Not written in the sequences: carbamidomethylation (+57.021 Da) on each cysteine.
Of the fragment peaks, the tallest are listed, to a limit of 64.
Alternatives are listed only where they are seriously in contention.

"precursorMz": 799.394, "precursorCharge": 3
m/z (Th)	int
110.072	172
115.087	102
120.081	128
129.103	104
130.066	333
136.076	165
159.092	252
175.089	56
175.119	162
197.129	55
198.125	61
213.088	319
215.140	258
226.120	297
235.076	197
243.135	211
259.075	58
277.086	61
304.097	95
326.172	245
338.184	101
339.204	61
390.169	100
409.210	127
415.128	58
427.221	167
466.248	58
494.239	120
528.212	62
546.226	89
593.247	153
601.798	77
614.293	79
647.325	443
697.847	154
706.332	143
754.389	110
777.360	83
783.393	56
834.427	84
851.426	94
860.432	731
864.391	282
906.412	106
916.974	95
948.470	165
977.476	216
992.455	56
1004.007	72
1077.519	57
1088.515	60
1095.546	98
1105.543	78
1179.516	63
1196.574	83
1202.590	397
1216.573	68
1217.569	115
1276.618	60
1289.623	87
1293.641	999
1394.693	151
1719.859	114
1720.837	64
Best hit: LEM(ox)SSLPDLTPTFNKLCGNSR
How sure: 0.99
PTMs: oxidation on M3
Formula: C101H166N28O35S2
Calculated monoisotopic mass: 2395.1512 Da
Explained intensity: 59%
Backbone bonds with an ion: 13 of 20
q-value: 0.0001
From protein: Laminin subunit beta-3 (LAMB3, Q13751)
Protein positions: 772-792
Order not shown by the fragments: L1-E2, P7-D8, P11-T12, C17-S20
Assignments:
y1 175.119
y5 593.247
y6 706.332
y7 834.427
y8 948.470
y9 1095.546
y11 1293.641
y11 2+ 647.325
y12 1394.693
y12 2+ 697.847
y13 2+ 754.389
y15 1719.859
y15 2+ 860.432
y16 2+ 916.974
y18 2+ 1004.007
y19 2+ 1077.519
b2 243.135
b3 390.169
y7-NH3 2+ 409.210
y11-NH3 1276.618
y15-H2O 2+ 851.426
b3-CH4SO 326.172
b5-H2O 546.226
a2 215.140
internal-PD 213.088
internal-M(ox)S 235.076
internal-EM(ox)-H2O 259.075
internal-EM(ox) 277.086
internal-PDLT 427.221
imm(F) 120.081

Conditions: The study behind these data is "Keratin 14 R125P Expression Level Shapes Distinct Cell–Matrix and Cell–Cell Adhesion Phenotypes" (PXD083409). The sample is from Homo sapiens. Conditions of this sample: material: integrin adhesion complexes from keratinocytes; time: 72 h culture; extract: DTBP-crosslinked integrin adhesion complex isolation, in-gel trypsin digestion. The proteins were cleaved with trypsin. The mass spectrometer used for acquisition was Q Exactive HF.